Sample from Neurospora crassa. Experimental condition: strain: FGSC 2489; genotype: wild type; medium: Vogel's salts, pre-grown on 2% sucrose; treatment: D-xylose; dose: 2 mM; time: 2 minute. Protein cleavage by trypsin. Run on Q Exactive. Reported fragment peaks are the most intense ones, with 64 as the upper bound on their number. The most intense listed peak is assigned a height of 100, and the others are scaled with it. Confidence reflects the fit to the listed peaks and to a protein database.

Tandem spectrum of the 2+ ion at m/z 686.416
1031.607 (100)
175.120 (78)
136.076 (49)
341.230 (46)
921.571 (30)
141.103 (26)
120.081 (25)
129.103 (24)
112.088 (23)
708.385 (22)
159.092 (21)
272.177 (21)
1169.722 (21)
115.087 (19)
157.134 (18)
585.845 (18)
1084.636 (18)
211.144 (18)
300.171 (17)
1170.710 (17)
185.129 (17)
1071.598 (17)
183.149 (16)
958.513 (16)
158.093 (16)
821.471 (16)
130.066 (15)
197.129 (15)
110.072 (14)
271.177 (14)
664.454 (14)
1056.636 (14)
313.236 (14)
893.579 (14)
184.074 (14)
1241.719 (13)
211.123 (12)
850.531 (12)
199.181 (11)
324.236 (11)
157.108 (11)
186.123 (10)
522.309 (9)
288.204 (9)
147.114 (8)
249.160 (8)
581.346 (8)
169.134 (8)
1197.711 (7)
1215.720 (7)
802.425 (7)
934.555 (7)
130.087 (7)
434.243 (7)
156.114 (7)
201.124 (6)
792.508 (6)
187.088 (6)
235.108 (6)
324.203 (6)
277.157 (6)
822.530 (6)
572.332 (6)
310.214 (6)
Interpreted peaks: {"y1": 175.120, "y2": 288.204, "y4": 522.309, "y5": 708.385, "y6": 821.471, "y7": 934.555, "y8": 1031.607, "b2": 185.129, "b3": 341.230, "b6": 664.454, "b7": 850.531, "b8": 921.571, "b9": 1084.636, "b10": 1197.711, "y1-H2O": 157.108, "y1-NH3": 158.093, "y2-NH3": 271.177, "y3-NH3": 434.243, "y9-NH3++": 585.845, "y10-NH3": 1241.719, "b3-NH3": 324.203, "a2": 157.134, "a3": 313.236, "a8": 893.579, "a9": 1056.636, "a10": 1169.722, "internal-PL-CO": 183.149, "internal-PL": 211.144, "internal-AY": 235.108, "internal-YL-CO": 249.160, "internal-LW-CO": 272.177, "internal-YL": 277.157, "internal-LW": 300.171, "internal-PLLWA": 581.346, "imm. R-NH3": 112.088, "imm. Y": 136.076, "imm. W": 159.092}
Top hit: IARPLLWAYLR
Conf.: very high
Formula: C67H106N18O13
Calculated mass: 1370.8187 Da
Explained intensity: 70%
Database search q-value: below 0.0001
From protein: Aminopeptidase (NCU02319, Q7S416)
Protein positions: 965-975
Protein's organism: Neurospora crassa
Precursor neutral mass: 1370.817 Da
Order not fixed by the main ion series: I1-A2